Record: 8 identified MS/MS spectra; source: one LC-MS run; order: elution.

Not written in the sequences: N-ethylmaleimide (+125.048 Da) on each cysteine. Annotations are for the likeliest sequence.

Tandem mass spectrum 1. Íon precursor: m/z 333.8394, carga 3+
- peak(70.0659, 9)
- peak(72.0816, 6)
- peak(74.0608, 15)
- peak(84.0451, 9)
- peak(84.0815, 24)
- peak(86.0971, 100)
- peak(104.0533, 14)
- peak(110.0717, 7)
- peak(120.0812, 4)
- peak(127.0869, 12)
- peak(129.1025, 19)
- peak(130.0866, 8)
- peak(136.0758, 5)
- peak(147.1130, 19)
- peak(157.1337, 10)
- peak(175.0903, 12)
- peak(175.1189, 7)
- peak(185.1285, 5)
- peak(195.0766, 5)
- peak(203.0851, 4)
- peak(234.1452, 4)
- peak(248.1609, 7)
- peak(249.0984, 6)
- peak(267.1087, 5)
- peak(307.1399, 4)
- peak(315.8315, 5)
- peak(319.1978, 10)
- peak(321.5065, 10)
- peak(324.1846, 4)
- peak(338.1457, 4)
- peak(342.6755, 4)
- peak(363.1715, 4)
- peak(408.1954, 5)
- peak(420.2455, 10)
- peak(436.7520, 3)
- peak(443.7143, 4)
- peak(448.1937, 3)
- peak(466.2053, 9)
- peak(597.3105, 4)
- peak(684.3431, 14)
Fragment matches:
immonium L/I 86.0971
immonium K-NH3 84.0815
y1-H2O 129.1025
y1 147.1130
y1^2 74.0608
y6 684.3431
immonium M 104.0533
internal-AM-CO 175.0903
a2 157.1337
immonium Q-NH3 84.0451
y1-NH3 130.0866
immonium H 110.0717
b2 185.1285
y7^2 408.1954
y8^2 443.7143
y5 597.3105
y6^2 342.6755
b7^2 363.1715
internal-AM 203.0851
Sequence: LAMSNAHQK 99%
Probable second peptide in the scan: EHAQLTATK [z=3] - y2 248.1609, b2 267.1087, y3 319.1978, b3 338.1457, y4 420.2455, b4 466.2053

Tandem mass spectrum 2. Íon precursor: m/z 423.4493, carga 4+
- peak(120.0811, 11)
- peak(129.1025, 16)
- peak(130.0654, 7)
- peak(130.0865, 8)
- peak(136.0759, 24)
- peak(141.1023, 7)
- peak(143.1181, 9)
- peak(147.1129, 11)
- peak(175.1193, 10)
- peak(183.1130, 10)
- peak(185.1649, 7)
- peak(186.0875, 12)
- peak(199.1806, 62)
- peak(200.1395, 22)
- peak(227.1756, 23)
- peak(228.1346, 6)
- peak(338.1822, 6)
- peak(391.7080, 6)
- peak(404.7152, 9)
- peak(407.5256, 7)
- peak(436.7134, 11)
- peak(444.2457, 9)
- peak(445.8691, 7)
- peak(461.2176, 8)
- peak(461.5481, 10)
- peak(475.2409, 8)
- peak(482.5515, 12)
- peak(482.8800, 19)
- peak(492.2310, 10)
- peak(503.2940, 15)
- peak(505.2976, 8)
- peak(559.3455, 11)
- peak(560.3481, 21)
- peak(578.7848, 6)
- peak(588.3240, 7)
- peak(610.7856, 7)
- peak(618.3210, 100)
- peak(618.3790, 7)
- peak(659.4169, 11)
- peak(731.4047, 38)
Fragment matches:
immonium Y 136.0759
a2 200.1395
y6^2 436.7134
y1 175.1193
y7-NH3^2 492.2310
y6-CH4SO^2 404.7152
y3 475.2409
y4 588.3240
y9^2 610.7856
y9^3 407.5256
y10^3 445.8691
b2 228.1346
y9-CH4SO^2 578.7848
y2 338.1822
Sequence: NLQDGYQHM(+15.99)LHYR 99%

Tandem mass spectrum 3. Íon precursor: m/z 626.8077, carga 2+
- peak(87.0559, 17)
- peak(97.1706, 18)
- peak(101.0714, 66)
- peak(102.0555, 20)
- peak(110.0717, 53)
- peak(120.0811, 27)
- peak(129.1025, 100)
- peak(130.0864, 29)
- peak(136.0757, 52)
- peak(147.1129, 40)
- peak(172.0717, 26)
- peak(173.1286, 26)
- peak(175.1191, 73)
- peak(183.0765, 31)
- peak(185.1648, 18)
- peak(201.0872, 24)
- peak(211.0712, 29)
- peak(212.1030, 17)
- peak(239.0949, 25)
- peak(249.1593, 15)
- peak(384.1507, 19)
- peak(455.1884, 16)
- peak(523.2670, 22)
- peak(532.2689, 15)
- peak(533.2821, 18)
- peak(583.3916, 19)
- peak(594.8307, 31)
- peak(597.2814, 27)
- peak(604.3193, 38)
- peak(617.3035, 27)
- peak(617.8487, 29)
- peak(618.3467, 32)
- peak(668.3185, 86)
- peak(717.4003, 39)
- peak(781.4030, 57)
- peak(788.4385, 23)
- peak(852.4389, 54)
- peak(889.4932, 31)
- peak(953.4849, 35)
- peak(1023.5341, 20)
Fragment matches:
y5 668.3185
y1 175.1191
immonium Q 101.0714
y6 781.4030
y7 852.4389
y6-CH4SO 717.4003
y5-CH4SO 604.3193
y8 953.4849
y8-CH4SO 889.4932
y4 597.2814
immonium F 120.0811
b2 172.0717
y7-CH4SO 788.4385
b4-NH3 384.1507
y4-CH4SO 533.2821
immonium N 87.0559
b5-NH3 455.1884
y9-H2O^2 532.2689
Sequence: GNQTALAQFM(+15.99)R 99%

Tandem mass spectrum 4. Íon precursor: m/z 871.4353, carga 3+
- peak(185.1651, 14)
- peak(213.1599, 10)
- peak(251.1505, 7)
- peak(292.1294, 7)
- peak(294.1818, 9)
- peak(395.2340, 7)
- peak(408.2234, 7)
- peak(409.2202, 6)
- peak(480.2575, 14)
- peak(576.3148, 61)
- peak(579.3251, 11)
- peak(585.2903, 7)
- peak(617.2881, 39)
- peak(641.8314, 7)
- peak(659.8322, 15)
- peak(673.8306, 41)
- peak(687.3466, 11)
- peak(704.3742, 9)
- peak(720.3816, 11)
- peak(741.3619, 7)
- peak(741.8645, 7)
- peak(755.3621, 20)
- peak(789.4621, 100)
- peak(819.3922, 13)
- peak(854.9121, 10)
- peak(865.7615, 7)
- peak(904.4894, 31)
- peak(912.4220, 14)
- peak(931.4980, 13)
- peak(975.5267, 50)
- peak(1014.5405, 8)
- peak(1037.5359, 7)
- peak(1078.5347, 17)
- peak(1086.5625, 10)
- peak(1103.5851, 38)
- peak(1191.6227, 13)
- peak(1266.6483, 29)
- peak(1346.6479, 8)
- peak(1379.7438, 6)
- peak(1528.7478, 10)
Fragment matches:
y7 789.4621
y9 975.5267
b12^2 673.8306
b11^2 617.2881
y10 1103.5851
y8 904.4894
y11 1266.6483
b13^2 755.3621
y4 480.2575
b16^2 912.4220
b14^2 819.3922
y5 579.3251
b15^2 854.9121
y10-NH3 1086.5625
b12 1346.6479
y7^2 395.2340
internal-YQ 292.1294
parent-NH3^3 865.7615
y3 409.2202
y12 1379.7438
Sequence: KTASYM(+15.99)HGNLNLYQADPLVAFSR 90%
Probable second peptide in the scan: VLSSYIM(+15.99)NIQPANFK [z=2] - b2 213.1599, y2 294.1818, y3 408.2234, y5 576.3148, y6 704.3742, y8 931.4980, b9 1037.5359, y9 1078.5347, y10 1191.6227, y13 1528.7478

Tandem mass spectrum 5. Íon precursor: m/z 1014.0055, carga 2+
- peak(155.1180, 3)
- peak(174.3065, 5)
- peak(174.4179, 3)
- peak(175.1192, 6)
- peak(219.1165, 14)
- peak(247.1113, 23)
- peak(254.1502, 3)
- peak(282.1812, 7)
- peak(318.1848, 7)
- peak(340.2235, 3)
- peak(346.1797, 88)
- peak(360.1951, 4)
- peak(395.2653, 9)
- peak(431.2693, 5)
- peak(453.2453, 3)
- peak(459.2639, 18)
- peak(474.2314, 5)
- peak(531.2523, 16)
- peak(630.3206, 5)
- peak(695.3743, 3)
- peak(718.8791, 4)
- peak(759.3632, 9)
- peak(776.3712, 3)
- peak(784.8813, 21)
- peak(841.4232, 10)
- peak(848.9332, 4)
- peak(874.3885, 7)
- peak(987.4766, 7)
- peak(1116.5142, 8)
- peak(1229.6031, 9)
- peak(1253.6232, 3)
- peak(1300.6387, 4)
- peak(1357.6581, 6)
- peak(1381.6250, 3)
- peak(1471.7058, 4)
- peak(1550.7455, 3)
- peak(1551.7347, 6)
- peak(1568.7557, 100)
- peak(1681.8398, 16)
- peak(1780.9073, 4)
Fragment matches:
y15 1568.7557
b3 346.1797
b2 247.1113
y15^2 784.8813
b4 459.2639
y5 531.2523
y16 1681.8398
a2 219.1165
y16^2 841.4232
b4-CH4SO 395.2653
y11 1229.6031
y7 759.3632
y10 1116.5142
y9 987.4766
a3 318.1848
y8 874.3885
b3-CH4SO 282.1812
y15-NH3 1551.7347
y13 1357.6581
y1 175.1192
y6 630.3206
a4 431.2693
y4 474.2314
y14 1471.7058
y17 1780.9073
y12 1300.6387
y15-NH3^2 776.3712
internal-PNGAL 453.2453
internal-VGP 254.1502
y15-H2O 1550.7455
Sequence: M(+15.99)VVLPNGALEIDEVGPSDR 99%

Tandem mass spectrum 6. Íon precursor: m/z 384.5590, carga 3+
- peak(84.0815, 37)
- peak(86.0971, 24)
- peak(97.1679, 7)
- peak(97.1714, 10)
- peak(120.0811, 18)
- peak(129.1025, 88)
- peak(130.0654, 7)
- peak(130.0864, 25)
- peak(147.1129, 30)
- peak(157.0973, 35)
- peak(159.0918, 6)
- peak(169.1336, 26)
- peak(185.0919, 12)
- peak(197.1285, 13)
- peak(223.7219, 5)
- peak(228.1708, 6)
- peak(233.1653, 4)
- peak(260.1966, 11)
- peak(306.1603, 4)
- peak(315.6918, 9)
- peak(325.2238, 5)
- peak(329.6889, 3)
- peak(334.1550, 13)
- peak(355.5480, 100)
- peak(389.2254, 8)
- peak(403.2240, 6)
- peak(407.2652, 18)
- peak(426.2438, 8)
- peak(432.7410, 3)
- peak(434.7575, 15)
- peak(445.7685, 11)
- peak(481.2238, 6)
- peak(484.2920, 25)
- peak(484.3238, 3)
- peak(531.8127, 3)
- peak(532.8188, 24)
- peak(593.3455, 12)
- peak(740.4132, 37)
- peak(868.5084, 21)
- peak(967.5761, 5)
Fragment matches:
y8^3 355.5480
y1-H2O 129.1025
y5 740.4132
immonium K-NH3 84.0815
a2 157.0973
y1 147.1129
internal-PV-CO 169.1336
y7^2 484.2920
y1-NH3 130.0864
y8^2 532.8188
immonium L/I 86.0971
y6 868.5084
immonium F 120.0811
y3 407.2652
y6^2 434.7575
internal-PV 197.1285
internal-FW 334.1550
y4 593.3455
b2 185.0919
y2 260.1966
y6-NH3^2 426.2438
internal-FWF 481.2238
immonium W 159.0918
internal-VK 228.1708
internal-PVK 325.2238
y7 967.5761
internal-FW-CO 306.1603
Sequence: SPVKFWFLK 99%

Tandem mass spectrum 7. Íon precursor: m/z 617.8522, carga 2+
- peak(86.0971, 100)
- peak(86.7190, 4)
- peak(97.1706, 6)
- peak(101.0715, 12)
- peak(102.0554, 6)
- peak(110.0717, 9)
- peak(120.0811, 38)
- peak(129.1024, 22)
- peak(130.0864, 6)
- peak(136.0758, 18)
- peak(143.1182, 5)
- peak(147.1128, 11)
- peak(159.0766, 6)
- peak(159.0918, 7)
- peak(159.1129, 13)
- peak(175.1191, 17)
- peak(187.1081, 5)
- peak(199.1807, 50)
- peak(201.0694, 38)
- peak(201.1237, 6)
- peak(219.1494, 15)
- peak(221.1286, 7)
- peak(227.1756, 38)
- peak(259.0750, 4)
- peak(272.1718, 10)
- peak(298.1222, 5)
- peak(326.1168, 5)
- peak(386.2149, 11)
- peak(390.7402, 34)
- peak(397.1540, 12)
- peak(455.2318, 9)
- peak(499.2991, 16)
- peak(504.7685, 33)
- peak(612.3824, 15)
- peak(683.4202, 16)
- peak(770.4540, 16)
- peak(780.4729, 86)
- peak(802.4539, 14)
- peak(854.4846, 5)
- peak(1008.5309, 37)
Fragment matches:
immonium L/I 86.0971
y7 780.4729
a2 199.1807
b2 227.1756
y8 1008.5309
y7^2 390.7402
y8^2 504.7685
y1 175.1191
y6 683.4202
y4 499.2991
y5 612.3824
internal-CPA 397.1540
y3 386.2149
y2 272.1718
b3 455.2318
internal-CP 326.1168
internal-CP-CO 298.1222
Sequence: LLCPALLNPR 99%

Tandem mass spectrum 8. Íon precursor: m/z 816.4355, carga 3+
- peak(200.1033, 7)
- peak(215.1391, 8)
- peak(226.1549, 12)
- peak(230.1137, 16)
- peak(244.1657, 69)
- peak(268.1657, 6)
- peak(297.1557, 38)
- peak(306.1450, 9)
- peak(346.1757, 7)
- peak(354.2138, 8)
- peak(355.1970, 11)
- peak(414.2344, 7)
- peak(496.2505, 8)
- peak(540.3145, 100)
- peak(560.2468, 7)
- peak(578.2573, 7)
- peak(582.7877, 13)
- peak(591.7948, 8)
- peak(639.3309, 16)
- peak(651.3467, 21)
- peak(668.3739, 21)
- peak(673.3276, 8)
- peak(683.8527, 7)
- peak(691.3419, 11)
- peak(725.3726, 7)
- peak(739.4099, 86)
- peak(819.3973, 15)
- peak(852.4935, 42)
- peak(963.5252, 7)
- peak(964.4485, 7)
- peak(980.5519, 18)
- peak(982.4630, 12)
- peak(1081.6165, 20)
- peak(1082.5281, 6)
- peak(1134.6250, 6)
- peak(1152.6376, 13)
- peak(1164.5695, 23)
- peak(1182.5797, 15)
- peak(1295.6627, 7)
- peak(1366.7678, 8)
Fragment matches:
y5 540.3145
y7 739.4099
y2 244.1657
y8 852.4935
internal-AQP 297.1557
b11-H2O 1164.5695
y6 668.3739
y6-NH3 651.3467
y9 980.5519
internal-TQ 230.1137
b8 819.3973
b11 1182.5797
y11 1152.6376
b9 982.4630
y2-H2O 226.1549
y3-NH3 355.1970
b7 691.3419
b3 306.1450
b7-H2O 673.3276
y13 1366.7678
internal-TL 215.1391
y3-H2O 354.2138
b6-H2O 560.2468
b6 578.2573
b9-H2O 964.4485
y9-NH3 963.5252
b12 1295.6627
internal-AQ 200.1033
internal-LATQ 414.2344
y11-H2O 1134.6250
Sequence: SAFGSQLQYVTLATQIAQPAQPK 99%

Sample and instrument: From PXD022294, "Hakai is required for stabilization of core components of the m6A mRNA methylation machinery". In terms of species, the sample is from Drosophila melanogaster. The sample: strain: S2R+; material: cells; genotype: control knockdown (lacZ dsRNA). Digestion was done with trypsin. Acquisition: HCD on Q Exactive Plus.